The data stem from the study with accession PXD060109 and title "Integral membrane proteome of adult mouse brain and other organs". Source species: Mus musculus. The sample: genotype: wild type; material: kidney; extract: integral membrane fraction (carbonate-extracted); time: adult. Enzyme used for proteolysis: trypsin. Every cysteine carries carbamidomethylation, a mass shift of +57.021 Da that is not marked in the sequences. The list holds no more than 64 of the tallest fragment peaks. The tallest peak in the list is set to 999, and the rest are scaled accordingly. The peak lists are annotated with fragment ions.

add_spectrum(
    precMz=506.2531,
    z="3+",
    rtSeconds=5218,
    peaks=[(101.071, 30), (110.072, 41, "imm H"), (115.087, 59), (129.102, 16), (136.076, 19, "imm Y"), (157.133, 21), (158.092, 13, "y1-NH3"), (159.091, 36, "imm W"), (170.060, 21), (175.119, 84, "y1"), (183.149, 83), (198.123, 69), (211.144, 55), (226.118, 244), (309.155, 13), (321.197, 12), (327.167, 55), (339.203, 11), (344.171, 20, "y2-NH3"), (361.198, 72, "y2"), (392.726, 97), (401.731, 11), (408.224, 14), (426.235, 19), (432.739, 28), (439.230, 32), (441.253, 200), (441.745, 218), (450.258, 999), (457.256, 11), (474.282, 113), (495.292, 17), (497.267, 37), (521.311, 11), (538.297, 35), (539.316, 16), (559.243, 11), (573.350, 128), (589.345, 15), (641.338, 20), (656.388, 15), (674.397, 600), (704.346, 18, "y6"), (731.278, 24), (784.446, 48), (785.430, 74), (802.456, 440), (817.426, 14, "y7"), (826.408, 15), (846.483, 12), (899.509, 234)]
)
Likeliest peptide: WVNYHLTNAGWR [90%]
PTMs: none
Cleavages seen: 4 of 11
Protein match: Plastin-1 (Pls1, Q3V0K9)
Location: 275-286
Measured neutral mass: 1515.737 Da
Residues the ladder does not order: W1-H5, T7-G10
Further peaks fit a co-eluting peptide: IPQTVLWR [z=2] - b2 211.144, b3 339.203, y3 474.282, b5 539.316, y4 573.350, y5 674.397, y6 802.456, y7 899.509